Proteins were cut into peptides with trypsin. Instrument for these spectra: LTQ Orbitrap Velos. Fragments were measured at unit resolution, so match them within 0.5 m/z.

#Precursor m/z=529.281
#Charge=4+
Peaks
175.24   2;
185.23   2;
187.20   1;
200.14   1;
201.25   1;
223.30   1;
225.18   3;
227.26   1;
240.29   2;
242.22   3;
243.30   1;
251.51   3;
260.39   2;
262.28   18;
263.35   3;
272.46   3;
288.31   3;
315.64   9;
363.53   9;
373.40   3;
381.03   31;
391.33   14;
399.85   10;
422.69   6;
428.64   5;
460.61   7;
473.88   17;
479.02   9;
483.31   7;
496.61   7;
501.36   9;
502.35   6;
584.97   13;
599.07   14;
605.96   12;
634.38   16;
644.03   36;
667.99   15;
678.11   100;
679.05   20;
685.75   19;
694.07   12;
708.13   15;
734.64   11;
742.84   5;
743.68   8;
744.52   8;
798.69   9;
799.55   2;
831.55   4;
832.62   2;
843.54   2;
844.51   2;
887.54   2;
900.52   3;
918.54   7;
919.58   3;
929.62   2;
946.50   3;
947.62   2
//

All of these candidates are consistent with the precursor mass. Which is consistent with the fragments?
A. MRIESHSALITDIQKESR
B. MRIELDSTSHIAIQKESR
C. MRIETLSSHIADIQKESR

C fits best. Matching the b and y ions to the spectrum gives 11 for A, 17 for B and 21 for C.

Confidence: very strong
Ion assignments: 678.11 = b12++, 381.03 = y6++, 685.75 = y12++, 262.28 = y2, 473.88 = y8++, 391.33 = y3, 599.07 = y10++, 584.97 = b10++, 734.64 = b13++, 399.85 = y10+++, 798.69 = b14++, 501.36 = y4-H2O, 918.54 = b8, 831.55 = b7, 919.58 = b8 isotope, 946.50 = y8, 900.52 = b8-H2O, 288.31 = b2, 947.62 = y8 isotope, 832.62 = b7 isotope